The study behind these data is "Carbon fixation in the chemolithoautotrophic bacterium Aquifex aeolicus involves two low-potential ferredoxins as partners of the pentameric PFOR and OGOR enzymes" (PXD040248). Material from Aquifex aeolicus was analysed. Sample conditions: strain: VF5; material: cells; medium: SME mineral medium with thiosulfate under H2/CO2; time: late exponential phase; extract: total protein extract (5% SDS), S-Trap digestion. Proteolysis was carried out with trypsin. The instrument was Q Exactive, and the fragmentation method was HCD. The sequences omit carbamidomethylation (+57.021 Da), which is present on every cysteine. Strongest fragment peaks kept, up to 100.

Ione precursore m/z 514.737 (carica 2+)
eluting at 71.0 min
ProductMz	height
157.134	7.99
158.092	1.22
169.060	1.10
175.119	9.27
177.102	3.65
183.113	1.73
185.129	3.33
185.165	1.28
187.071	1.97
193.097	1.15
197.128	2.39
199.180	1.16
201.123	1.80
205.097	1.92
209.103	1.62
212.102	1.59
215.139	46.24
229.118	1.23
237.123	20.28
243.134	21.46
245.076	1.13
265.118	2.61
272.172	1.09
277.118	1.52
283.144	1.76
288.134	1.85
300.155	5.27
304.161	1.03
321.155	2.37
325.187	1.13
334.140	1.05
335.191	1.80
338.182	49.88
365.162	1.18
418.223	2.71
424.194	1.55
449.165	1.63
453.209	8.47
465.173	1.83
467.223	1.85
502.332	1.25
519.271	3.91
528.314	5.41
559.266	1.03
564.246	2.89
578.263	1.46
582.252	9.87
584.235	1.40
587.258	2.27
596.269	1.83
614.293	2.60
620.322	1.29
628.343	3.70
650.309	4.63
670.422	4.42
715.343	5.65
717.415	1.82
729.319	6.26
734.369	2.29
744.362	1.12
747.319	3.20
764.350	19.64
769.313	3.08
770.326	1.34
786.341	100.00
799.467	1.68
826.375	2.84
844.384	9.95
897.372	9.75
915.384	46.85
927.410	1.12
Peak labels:
* 175.119 = y1 +R
* 338.182 = y2 +Y
* 453.209 = y3 +D
* 582.252 = y4 +E
* 729.319 = y5 +F
* 365.162 = y5^2
* 786.341 = y6 +G
* 915.384 = y7 +E
* 243.134 = b2 +IE
* 300.155 = b3 +G
* 158.092 = y1-NH3
* 321.155 = y2-NH3
* 564.246 = y4-H2O
* 769.313 = y6-NH3
* 897.372 = y7-H2O
* 215.139 = a2
* 169.060 = int EG-H2O
* 177.102 = int GF-CO
* 187.071 = int EG
* 205.097 = int GF
* 245.076 = int ED
* 277.118 = int FE
* 334.140 = int EGF
* 449.165 = int GFED
Sequence: IEGFEDYR
Est. probability: 0.99
Mods: none | Molecular formula: C46H65N11O16 | Calculated mass: 1027.4611 Da | Share of listed intensity explained: 69% | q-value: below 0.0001 | Source protein: Uncharacterized protein (aq_492, O66782) | Location: 261-268 | Protein's organism: Aquifex aeolicus | Residues whose order the peaks leave open: none
Likely also present: ALETFYER [z=2] - b2 185.129, y2 304.161, y3 467.223, y4 614.293, y5 715.343, y6 844.384